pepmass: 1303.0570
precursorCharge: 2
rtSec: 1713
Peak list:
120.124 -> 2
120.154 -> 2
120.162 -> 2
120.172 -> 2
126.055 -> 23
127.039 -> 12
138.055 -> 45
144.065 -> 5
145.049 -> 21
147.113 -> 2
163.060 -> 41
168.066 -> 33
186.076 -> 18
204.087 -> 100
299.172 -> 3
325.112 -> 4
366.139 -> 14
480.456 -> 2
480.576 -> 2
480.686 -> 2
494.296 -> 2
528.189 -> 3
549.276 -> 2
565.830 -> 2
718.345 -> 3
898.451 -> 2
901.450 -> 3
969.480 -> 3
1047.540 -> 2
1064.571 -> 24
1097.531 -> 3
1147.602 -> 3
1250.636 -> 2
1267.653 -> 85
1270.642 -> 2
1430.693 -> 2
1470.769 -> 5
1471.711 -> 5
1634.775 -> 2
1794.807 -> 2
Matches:
1. VAQASN[Glycan:HexNAc2Hex7]FTVK, highly likely
Backbone bonds with an ion: 4 of 9 | From protein: LD29322p (Dmel\CG8507, Q9VH64) | Location: 294-303 | Precursor neutral mass: 2604.099 Da
Assigned peaks:
138.055	oxonium HexNAc fragment
144.065	oxonium HexNAc fragment
147.113	y1
168.066	oxonium HexNAc-2H2O
186.076	oxonium HexNAc-H2O
204.087	oxonium HexNAc
299.172	b3
366.139	oxonium HexHexNAc
494.296	y4
528.189	oxonium Hex2HexNAc
718.345	b7
901.450	b9-NH3
1064.571	Y0
1267.653	Y1
1794.807	Y4

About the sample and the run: The sample originates from Drosophila melanogaster. Protein cleavage by trypsin. Fragmentation was carried out by HCD, with Q Exactive as the instrument.